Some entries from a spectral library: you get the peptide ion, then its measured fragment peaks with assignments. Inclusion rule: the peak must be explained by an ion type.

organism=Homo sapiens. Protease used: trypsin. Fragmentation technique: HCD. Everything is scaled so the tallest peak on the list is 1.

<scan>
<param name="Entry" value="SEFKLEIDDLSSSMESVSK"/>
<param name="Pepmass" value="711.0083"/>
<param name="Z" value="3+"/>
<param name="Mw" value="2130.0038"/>
<mz>104.053 120.081 129.102 147.076 147.112 175.071 189.087 201.123 217.081 231.061 234.144 276.170 333.212 344.144 364.150 420.244 539.258 549.287 605.328 680.327 734.370 767.358 847.455 854.390 923.412 941.422 1077.508</mz>
<abundance>0.21 0.17 0.38 0.13 0.09 0.10 0.57 0.24 0.72 0.10 0.38 0.17 0.11 0.11 0.09 0.33 0.16 0.32 0.13 0.31 0.29 0.51 0.19 0.71 0.10 1.00 0.84</abundance>
<ann>"Imm-M" "Imm-F" "y1-H2O" "internal SS-CO" "y1" "internal SS" "a2" "internal LS" "b2" "internal DD" "y2" "internal FK" "y3" "internal IDD" "b3" "y4" "b9^2+" "y5" "b5" "y6" "b6" "y7" "b7" "y8" "y9-H2O" "y9" "b9"</ann>
</scan>
Match confidence: secure

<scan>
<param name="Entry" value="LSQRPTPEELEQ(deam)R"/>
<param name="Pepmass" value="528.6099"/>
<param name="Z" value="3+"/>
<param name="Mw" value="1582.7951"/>
<mz>173.129 175.120 199.110 201.125 227.104 304.163 342.198 356.147 372.202 433.207 451.220 485.285 522.610 546.292 628.323 655.395 657.320 665.377 675.335 683.388 683.840 692.351 726.864 735.867 786.362 804.384 901.433 909.488 1099.539</mz>
<abundance>0.11 0.10 0.05 0.10 0.06 0.21 0.04 0.04 0.05 0.15 0.17 0.06 0.05 0.19 0.06 0.06 0.05 0.07 0.26 0.20 0.11 0.36 0.17 1.00 0.04 0.15 0.15 0.06 0.09</abundance>
<ann>"a2" "y1" "internal PT" "b2" "internal PE" "y2" "b6^2+" "internal PEE" "internal SQR" "y3" "y7^2+" "b4" "precursor-H2O^3+" "y4" "y10^2+" "a6" "y5-H2O" "b6-H2O" "y5" "b6" "y11-NH3^2+" "y11^2+" "y12-H2O^2+" "y12^2+" "y6-H2O" "y6" "y7" "b8" "y9"</ann>
</scan>
Match confidence: secure